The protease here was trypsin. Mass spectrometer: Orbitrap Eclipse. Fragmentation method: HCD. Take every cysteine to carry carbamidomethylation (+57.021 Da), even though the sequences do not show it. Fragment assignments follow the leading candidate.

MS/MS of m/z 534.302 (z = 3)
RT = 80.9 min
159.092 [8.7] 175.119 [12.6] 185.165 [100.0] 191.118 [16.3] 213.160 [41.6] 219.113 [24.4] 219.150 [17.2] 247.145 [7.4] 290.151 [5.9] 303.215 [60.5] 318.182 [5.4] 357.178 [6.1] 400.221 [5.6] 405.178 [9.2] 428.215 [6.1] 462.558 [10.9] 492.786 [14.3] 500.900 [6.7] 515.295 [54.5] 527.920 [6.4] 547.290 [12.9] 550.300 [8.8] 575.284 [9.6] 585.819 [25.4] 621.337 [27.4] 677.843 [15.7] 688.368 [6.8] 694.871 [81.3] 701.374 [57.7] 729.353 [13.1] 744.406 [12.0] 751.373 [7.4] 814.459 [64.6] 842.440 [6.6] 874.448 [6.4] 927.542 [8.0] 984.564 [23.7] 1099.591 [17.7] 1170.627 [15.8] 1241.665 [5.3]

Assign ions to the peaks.
175.119 is y1; 303.215 is y2; 515.295 is y4; 701.374 is y5; 814.459 is y6; 927.542 is y7; 984.564 is y8; 492.786 is y8^2+; 1099.591 is y9; 550.300 is y9^2+; 1170.627 is y10; 585.819 is y10^2+; 1241.665 is y11; 621.337 is y11^2+; 694.871 is y12^2+; 744.406 is y13^2+; 213.160 is b2; 185.165 is a2; 191.118 is int. FA-CO; 219.113 is int. FA; 219.150 is int. VF-CO; 247.145 is int. VF; 290.151 is int. FAA; 318.182 is int. VFA; 357.178 is int. ADGI; 405.178 is int. FAAD; 159.092 is imm. W

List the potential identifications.
IVFAADGILWPDKR - confident, 99%

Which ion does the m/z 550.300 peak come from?
The peak at m/z 550.300 belongs to y9^2+, i.e. the last 9 residues (DGILWPDKR), charge 2+.